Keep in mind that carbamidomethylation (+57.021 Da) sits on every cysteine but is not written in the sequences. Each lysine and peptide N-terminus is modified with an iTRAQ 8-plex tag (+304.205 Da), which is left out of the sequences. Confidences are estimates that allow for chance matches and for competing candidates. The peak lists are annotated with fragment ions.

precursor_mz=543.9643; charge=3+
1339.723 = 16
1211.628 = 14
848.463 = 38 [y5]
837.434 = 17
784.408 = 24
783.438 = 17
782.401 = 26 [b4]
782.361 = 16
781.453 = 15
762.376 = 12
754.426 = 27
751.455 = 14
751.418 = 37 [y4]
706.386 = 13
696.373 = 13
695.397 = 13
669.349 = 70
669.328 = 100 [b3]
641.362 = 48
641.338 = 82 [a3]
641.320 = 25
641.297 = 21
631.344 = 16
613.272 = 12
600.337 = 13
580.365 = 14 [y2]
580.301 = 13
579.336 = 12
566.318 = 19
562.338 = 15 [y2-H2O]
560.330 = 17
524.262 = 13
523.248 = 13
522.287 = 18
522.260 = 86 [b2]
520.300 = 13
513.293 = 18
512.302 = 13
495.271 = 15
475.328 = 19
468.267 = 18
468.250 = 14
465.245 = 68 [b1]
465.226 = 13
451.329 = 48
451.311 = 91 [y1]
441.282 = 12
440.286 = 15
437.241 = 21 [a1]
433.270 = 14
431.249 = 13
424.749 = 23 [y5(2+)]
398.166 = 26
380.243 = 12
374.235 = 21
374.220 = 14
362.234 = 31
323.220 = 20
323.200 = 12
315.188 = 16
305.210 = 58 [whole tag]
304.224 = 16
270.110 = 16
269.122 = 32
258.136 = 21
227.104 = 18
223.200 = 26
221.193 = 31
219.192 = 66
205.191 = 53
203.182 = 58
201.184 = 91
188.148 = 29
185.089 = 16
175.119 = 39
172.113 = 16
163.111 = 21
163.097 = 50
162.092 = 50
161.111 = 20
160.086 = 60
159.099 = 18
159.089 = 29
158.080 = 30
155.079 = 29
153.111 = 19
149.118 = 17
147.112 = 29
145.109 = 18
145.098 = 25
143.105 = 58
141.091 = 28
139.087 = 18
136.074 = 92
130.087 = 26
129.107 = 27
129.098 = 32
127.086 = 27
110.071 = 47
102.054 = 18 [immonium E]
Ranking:
#1 CGFLPGNEK (confidence 0.99)
Theoretical neutral mass: 1628.8806 Da | Precursor mass error: -5.8 ppm | Matched intensity: 24% | Cleavages seen: 7 of 8 | Protein match: Proteasome activator complex subunit 2 (PSME2, A0ABI7ZZT3) | Neutral mass: 1628.871 Da | Order taken from the database: G6-N7

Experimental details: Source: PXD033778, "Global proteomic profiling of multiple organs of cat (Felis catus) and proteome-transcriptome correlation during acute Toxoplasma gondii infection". The origin of the sample is Felis catus. Sample conditions: time: 7 days post-infection. Peptides were produced with trypsin as the protease. Recorded on TripleTOF 5600.